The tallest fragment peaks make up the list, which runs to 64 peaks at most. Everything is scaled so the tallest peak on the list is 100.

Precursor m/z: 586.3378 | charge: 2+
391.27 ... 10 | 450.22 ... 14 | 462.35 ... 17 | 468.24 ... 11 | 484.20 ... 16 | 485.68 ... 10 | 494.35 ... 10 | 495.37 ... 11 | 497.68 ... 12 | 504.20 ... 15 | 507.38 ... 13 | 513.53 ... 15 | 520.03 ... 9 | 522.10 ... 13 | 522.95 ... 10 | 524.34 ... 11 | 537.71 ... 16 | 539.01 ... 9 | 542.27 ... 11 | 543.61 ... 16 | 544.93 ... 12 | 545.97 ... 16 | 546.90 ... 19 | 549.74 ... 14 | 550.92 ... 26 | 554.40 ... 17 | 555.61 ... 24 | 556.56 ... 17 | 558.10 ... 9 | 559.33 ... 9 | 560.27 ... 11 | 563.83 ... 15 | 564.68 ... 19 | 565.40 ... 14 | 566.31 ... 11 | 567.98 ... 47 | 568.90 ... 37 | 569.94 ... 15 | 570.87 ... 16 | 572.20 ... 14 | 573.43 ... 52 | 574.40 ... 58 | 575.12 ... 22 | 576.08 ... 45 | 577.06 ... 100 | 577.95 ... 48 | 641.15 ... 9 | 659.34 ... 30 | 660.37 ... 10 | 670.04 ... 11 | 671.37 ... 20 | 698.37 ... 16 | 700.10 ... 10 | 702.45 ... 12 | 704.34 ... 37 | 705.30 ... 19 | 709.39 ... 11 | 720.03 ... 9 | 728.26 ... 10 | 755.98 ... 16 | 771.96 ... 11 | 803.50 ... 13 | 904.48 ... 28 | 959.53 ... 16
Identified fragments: 391.27 = y3 | 450.22 = b5-H2O | 468.24 = b5 | 504.20 = y4 | 577.06 = precursor-H2O^2 | 704.34 = y6 | 705.30 = y6 13C | 803.50 = y7 | 904.48 = y8
Interpretation: APVTVSILSER, confident
PTMs: none
Precursor error: +0.2 ppm
Bonds covered: 5 of 10
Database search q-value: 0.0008
Protein match: 5-oxoprolinase (KP509_30G031800, A0A8T2R247)
Species: Ceratopteris richardii
Residues whose order the peaks leave open: A1-V3, S6-I7, S9-R11

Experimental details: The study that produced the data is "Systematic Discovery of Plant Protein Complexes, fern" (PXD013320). The specimen is from Ceratopteris richardii. Experimental condition: run type: fraction series; material: frond extract; extract: native extract, size exclusion chromatography. Proteins were proteolysed with trypsin. Instrument of acquisition: Orbitrap Fusion. Fragments were measured at unit resolution, so match them within 0.5 m/z.